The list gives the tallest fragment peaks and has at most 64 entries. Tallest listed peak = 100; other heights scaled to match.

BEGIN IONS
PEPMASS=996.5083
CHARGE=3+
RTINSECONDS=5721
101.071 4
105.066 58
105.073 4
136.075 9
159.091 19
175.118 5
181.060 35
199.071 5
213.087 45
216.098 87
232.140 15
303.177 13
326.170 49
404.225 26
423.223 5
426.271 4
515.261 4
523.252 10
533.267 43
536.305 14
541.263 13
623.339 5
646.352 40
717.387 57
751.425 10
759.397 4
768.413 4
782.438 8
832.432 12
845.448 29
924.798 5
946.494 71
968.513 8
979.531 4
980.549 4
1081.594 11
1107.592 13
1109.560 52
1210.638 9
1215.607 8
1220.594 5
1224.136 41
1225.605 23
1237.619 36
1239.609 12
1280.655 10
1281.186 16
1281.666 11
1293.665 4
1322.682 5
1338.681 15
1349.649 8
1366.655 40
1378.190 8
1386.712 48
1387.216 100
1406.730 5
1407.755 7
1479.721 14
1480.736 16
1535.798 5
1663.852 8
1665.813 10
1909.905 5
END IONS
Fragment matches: 175.118 is y1 +R, 232.140 is y2 +G, 303.177 is y3 +A, 404.225 is y4 +T, 533.267 is y5 +E, 646.352 is y6 +I, 717.387 is y7 +A, 845.448 is y8 +Q, 423.223 is y8^2, 946.494 is y9 +T, 1109.560 is y10 +Y, 1237.619 is y11 +Q, 1366.655 is y12 +E, 1479.721 is y13 +L, 1665.813 is y14 +W, 1224.136 is y21^2, 1280.655 is y22^2 +L, 1386.712 is y24^2 +PD, 216.098 is b2 +SQ, 541.263 is b5 +PDL, 1322.682 is b12, 515.261 is y5-H2O, 1220.594 is y11-NH3, 1349.649 is y12-NH3, 1215.607 is y21-NH3^2, 1378.190 is y24-NH3^2, 199.071 is b2-NH3, 523.252 is b5-H2O, 213.087 is int. PD, 326.170 is int. PDL, 426.271 is int. PISK, 536.305 is int. PDLPI, 623.339 is int. PDLPIS, 101.071 is Imm-Q, 136.075 is Imm-Y, 159.091 is Imm-W, 1387.216 is y24^2+i, 1480.736 is y13+i
Candidate peptides:
1. SQPDLPISKIDQWLEQYTQAIETAGR	high
Mods: none; Chemical formula: C132H207N35O44; Calculated mass: 2986.5036 Da; Bonds covered: 17 of 25; From protein: Lymphocyte-specific protein 1 (LSP1, P33241); Position in protein: 218-243; Order not shown by the fragments: S1-Q2, P3-D4, P6-Q12

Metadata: Species of origin: Homo sapiens. Digestion protease: trypsin. Fragmentation was carried out by HCD.